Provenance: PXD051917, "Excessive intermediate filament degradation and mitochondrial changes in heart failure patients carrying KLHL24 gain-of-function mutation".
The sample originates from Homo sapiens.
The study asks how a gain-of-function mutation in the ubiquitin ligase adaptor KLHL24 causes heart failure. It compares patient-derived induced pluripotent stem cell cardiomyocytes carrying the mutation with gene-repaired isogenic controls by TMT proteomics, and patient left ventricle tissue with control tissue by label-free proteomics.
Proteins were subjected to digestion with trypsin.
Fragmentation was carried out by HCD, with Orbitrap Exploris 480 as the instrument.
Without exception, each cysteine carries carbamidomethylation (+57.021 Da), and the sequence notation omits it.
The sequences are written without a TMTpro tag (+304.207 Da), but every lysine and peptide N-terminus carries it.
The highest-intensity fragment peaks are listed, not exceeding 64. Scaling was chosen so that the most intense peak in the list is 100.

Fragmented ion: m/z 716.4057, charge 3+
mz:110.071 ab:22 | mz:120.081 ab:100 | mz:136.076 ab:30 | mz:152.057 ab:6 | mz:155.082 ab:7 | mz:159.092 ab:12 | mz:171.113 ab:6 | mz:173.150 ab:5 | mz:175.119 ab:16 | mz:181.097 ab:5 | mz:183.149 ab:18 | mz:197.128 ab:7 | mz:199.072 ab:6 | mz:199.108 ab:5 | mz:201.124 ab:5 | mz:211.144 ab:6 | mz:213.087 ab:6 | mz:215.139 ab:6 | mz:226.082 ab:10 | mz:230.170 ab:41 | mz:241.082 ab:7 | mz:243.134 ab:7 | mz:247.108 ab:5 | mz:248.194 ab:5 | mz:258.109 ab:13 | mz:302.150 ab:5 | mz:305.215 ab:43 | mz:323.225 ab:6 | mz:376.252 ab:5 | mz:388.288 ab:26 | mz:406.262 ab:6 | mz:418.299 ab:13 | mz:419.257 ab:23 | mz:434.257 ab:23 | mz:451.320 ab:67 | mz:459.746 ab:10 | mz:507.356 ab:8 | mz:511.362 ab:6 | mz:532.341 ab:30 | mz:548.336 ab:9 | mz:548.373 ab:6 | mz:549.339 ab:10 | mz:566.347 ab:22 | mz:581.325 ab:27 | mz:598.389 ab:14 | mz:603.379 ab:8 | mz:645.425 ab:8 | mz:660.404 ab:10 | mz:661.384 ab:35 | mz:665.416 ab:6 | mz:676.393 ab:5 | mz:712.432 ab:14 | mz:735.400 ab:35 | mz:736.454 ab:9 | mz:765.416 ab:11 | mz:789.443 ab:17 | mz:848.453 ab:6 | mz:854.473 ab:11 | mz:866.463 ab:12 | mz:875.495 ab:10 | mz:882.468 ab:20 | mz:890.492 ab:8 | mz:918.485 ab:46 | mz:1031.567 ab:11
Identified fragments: 451.32 is y1+ +K, 598.39 is y2+ +F, 712.43 is y3+ +N, 875.50 is y4+ +Y, 419.26 is b1+ +N, 532.34 is b2+ +L, 661.38 is b3+ +E, 789.44 is b4+ +Q, 918.49 is b5+ +E, 1031.57 is b6+ +I, 735.40 is y9-NH3++, 890.49 is a5+, 215.14 is int LE-CO, 243.13 is int LE, 258.11 is int EQ, 120.08 is imm F, 136.08 is imm Y, 305.22 is intact tag
Peptide: NLEQEIIQYNFK [very high, 99%]
Modified residues: only the fixed ones
Elemental formula: C86[13C]14H157N19[15N]4O28
Monoisotopic mass: 2146.1920 Da
Mass error: +1.5 ppm
Cleavages seen: 10 of 11
From protein: StAR-related lipid transfer protein 3 (STARD3, Q14849)
Organism: Homo sapiens